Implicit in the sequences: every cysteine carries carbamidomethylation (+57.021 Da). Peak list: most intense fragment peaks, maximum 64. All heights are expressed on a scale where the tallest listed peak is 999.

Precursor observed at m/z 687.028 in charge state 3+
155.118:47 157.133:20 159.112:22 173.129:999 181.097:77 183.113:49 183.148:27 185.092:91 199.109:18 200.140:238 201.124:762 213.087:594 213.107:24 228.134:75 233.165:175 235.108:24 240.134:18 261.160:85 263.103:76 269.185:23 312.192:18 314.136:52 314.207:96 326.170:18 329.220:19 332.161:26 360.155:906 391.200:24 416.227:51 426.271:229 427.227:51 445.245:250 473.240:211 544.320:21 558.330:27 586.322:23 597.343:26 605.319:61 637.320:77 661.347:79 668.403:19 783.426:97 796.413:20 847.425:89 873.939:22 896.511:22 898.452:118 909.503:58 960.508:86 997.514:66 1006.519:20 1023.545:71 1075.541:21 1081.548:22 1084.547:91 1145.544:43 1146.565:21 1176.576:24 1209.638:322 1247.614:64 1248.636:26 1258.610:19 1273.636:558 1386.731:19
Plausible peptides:
* SILPDFIPTDLWNRPM[Oxidation]K	99%
Modified residues: oxidation on M16
Formula: C95H147N23O26S
Bond coverage: 10 of 16
Protein's organism: Helicobacter pylori
Order taken from the database: S1-I2, P4-F6, N13-R14, P15-K17
Assignments: a2 at 173.129 | b2-H2O at 183.113 | b2 at 201.124 | internal IPT at 312.192 | internal PTD at 314.136 | b3 at 314.207 | internal LPD at 326.170 | internal PDF at 360.155 | y3 at 391.200 | internal LPDF at 473.240 | y5-CH4SO at 597.343 | y10-CH4SO²⁺ at 605.319 | y10²⁺ at 637.320 | y5 at 661.347 | y6-CH4SO at 783.426 | y6 at 847.425 | y7-CH4SO at 896.511 | y7 at 960.508 | y8 at 1075.541 | b10-H2O at 1081.548 | y9 at 1176.576 | y10-CH4SO at 1209.638 | y10 at 1273.636 | y11 at 1386.731

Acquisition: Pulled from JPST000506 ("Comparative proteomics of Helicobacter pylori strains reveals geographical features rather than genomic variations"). Digestion: trypsin.